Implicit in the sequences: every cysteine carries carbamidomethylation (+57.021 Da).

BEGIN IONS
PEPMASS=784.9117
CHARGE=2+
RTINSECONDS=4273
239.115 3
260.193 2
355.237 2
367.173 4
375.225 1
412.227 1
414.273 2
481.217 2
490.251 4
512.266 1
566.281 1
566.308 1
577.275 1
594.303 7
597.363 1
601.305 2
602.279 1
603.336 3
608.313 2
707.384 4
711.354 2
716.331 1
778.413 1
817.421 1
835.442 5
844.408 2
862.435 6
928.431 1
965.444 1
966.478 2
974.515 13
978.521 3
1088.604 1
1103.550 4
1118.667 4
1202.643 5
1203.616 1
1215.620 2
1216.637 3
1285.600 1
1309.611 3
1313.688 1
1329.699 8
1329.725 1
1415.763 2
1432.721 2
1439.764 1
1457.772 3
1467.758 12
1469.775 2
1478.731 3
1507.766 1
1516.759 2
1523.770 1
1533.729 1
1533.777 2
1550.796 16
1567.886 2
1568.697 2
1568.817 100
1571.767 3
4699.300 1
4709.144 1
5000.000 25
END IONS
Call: THQNILQMLDDLK
Chance of being right: 99%
Runners-up: none in contention
Theoretical neutral mass: 1567.8028 Da; Backbone bonds with an ion: 11 of 12; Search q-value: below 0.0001; Precursor neutral mass: 1567.809 Da
Interpreted peaks: 239.115 -> b2+; 260.193 -> y2+; 355.237 -> int ILQ; 367.173 -> b3+; 375.225 -> y3+; 481.217 -> b4+; 490.251 -> y4+; 566.308 -> a5+; 577.275 -> b5-NH3+; 594.303 -> b5+; 603.336 -> y5+; 707.384 -> b6+; 817.421 -> b7-H2O+; 835.442 -> b7+; 862.435 -> y7+; 966.478 -> b8+; 1088.604 -> y9+; 1202.643 -> y10+; 1309.611 -> b11+; 1313.688 -> y11-NH3+; 1467.758 -> y12+; 1568.817 -> parent+

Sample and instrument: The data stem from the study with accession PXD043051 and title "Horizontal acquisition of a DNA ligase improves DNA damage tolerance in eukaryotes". Sample: Adineta vaga. Conditions of this sample: material: whole animal soluble protein extract. The peptides result from digestion with trypsin. The mass spectrometer was timsTOF Pro.